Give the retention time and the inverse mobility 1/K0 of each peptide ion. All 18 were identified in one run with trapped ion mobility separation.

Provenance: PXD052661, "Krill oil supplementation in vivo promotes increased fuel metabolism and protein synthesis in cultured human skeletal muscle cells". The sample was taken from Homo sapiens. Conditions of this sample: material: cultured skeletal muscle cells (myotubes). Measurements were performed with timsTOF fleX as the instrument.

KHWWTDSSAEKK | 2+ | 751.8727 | 7.9 min | 0.927
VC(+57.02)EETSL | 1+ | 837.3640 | 15.1 min | 1.199
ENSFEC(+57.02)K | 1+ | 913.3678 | 10.9 min | 1.258
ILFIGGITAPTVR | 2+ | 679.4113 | 43.2 min | 0.883
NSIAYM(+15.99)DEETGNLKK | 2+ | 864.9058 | 12.7 min | 1.007
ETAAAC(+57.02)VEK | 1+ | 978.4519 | 7.6 min | 1.275
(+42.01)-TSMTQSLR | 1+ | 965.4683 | 20.8 min | 1.273
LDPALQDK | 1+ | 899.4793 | 12.1 min | 1.266
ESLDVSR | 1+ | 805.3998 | 10.0 min | 1.180
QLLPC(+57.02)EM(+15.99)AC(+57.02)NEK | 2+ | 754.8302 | 16.3 min | 0.927
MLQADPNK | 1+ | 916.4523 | 8.8 min | 1.273
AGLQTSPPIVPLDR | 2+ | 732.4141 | 31.3 min | 0.939
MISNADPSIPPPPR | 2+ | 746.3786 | 23.0 min | 0.919
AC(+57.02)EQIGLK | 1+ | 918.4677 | 12.2 min | 1.274
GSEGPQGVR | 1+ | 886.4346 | 2.6 min | 1.220
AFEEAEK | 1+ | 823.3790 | 7.7 min | 1.205
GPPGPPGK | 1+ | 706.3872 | 7.3 min | 1.088
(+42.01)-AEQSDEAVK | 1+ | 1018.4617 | 9.8 min | 1.273